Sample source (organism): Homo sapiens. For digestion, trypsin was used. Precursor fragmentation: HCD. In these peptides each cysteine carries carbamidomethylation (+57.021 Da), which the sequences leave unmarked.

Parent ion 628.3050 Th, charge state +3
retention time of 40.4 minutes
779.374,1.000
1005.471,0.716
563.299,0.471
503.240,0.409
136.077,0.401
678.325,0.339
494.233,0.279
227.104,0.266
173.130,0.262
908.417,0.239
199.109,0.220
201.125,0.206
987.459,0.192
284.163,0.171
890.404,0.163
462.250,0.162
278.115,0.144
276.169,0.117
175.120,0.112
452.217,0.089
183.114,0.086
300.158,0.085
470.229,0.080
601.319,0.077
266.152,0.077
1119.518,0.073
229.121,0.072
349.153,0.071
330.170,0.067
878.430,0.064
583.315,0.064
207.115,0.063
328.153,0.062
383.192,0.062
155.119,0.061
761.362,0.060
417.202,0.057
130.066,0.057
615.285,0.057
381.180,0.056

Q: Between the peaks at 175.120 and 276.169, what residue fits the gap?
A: Observed difference: 101.049. Matching residue: threonine (T). Residue mass: 101.048.

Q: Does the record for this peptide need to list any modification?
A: No, nothing to report.

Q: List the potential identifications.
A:
* LSTVEAYNPETDTWTR (confidence 0.99)

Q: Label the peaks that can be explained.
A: y6+ (779.37) | y8+ (1005.47) | y4+ (563.30) | y8++ (503.24) | immonium Y (136.08) | y5+ (678.33) | y8-H2O++ (494.23) | int. PE (227.10) | a2+ (173.13) | y7+ (908.42) | int. PE-CO (199.11) | b2+ (201.13) | y8-H2O+ (987.46) | b3-H2O+ (284.16) | y7-H2O+ (890.40) | y3+ (462.25) | int. YN (278.12) | y2+ (276.17) | y1+ (175.12) | b2-H2O+ (183.11) | int. VEA (300.16) | b6+ (601.32) | y9+ (1119.52) | int. VE (229.12) | int. AYN (349.15) | int. TVE (330.17) | b8+ (878.43) | b6-H2O+ (583.32) | int. PET (328.15) | y6-H2O+ (761.36) | int. STVE (417.20)

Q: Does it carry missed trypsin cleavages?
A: Count: 0.

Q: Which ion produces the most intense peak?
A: Peak at m/z 779.374, assigned y6+: the last 6 residues (TDTWTR), charge 1+.

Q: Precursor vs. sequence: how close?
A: That is an error of +9.9 ppm, since the calculated m/z is 628.2988.